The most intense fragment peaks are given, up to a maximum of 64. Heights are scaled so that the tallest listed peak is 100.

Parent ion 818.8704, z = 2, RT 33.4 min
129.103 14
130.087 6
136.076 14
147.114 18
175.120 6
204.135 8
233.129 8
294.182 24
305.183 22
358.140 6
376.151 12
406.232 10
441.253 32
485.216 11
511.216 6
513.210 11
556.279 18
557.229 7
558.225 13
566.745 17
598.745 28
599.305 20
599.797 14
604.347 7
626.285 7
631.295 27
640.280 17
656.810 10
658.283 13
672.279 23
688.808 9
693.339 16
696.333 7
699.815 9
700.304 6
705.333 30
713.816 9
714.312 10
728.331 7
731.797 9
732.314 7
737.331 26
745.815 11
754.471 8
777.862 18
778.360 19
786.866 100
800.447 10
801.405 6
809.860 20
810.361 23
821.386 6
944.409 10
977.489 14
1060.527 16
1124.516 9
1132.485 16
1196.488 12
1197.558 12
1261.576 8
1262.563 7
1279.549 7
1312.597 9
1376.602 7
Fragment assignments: 147.114 y1 +K, 294.182 y2 +F, 441.253 y3 +F, 556.279 y4 +D, 693.339 y5 +H, 821.386 y6 +Q, 977.489 y7 +K(+27.99), 1124.516 y8 +M(+15.99), 1261.576 y9 +H, 631.295 y9++, 1376.602 y10 +D, 688.808 y10++, 737.331 y11++ +P, 376.151 b3 +YPD, 513.210 b4 +H, 1196.488 b9, 598.745 b9++, 672.279 b10++ +F, 745.815 b11++ +F, 129.103 y1-H2O, 130.087 y1-NH3, 1060.527 y8-CH4SO, 656.810 y10-CH4SO++, 705.333 y11-CH4SO++, 728.331 y11-H2O++, 358.140 b3-H2O, 1132.485 b9-CH4SO, 1279.549 b10-CH4SO, 233.129 a2, 485.216 a4, 786.866 precursor-CH4SO++, 809.860 precursor-H2O++, 810.361 precursor-NH3++, 136.076 imm. Y
Likeliest peptide: YPDHM(+15.99)K(+27.99)QHDFFK
How sure: fairly confident
PTMs: oxidation on M5 and formylation on K6 | Molecular formula: C75H101N19O21S | Monoisotopic mass: 1635.7140 Da | Intensity explained: 65% | Cleavages seen: 11 of 11 | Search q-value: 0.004 | Protein: Green fluorescent protein (GFP, P42212) | Neutral mass: 1635.726 Da

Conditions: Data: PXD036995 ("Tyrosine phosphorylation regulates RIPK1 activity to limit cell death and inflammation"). The sample was obtained from Homo sapiens. The study asks how tyrosine phosphorylation of RIPK1 regulates TNF-induced cell death and inflammation. For the proteomics part, Flag-tagged human RIPK1 was overexpressed in HEK293T cells and immunoprecipitated to identify associated proteins, including candidate kinases, by LC-MS/MS of excised gel bands. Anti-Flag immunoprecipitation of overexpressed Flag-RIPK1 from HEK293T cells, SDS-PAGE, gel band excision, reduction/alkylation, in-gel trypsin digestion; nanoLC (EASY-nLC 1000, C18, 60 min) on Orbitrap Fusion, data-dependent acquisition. For digestion, trypsin was used. MS2 spectra: HCD, acquired on Orbitrap Fusion.